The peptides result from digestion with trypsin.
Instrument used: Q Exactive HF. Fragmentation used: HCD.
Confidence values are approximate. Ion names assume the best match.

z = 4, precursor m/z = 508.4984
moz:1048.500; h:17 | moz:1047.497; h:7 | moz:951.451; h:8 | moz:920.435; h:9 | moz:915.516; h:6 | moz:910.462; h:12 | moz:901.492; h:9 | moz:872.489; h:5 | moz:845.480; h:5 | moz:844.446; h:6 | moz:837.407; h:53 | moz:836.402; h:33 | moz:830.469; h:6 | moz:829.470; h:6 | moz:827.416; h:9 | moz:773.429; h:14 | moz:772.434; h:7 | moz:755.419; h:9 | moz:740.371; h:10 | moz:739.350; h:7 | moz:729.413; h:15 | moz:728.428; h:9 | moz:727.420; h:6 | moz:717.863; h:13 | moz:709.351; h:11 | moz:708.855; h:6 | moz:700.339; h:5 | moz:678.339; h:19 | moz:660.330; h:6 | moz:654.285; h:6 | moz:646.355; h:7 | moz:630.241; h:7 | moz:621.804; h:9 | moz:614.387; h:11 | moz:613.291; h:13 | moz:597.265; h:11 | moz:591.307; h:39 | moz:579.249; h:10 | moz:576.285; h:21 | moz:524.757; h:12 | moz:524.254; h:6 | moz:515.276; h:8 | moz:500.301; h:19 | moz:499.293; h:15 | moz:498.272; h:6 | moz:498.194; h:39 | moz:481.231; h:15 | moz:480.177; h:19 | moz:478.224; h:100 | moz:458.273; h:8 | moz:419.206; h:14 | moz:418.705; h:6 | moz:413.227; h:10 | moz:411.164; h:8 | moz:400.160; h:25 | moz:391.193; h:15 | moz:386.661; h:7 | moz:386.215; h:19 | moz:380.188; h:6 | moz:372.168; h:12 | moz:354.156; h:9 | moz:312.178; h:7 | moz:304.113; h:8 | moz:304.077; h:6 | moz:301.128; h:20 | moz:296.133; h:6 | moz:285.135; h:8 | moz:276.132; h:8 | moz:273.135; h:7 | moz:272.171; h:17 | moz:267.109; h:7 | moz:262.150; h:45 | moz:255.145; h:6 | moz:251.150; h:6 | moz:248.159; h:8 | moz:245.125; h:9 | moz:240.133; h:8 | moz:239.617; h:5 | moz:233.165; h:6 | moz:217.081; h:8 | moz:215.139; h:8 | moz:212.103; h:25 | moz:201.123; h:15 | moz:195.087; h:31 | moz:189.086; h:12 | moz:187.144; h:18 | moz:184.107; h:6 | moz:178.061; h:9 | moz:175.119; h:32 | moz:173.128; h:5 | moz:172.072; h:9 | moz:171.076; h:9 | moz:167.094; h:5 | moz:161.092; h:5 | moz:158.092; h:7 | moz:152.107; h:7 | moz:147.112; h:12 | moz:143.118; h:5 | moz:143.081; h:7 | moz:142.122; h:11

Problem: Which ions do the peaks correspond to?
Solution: 158.092 [y1-NH3]; 167.094 [a2]; 175.119 [y1]; 195.087 [b2]; 239.617 [y4²⁺]; 245.125 [y2-NH3]; 262.150 [y2]; 296.133 [b3]; 304.113 [internal TDS]; 391.193 [y3]; 411.164 [b4]; 478.224 [y4]; 480.177 [b5-H2O]; 498.194 [b5]; 579.249 [b6-H2O]; 591.307 [y5]; 597.265 [b6]; 613.291 [b12²⁺]; 654.285 [b7]; 660.330 [y6-H2O]; 678.339 [y6]; 708.855 [y13-H2O²⁺]; 709.351 [y13-NH3²⁺]; 717.863 [y13²⁺]; 920.435 [y8]

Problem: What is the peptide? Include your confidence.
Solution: GHTDSVGSEKLNQSLSESR, 99%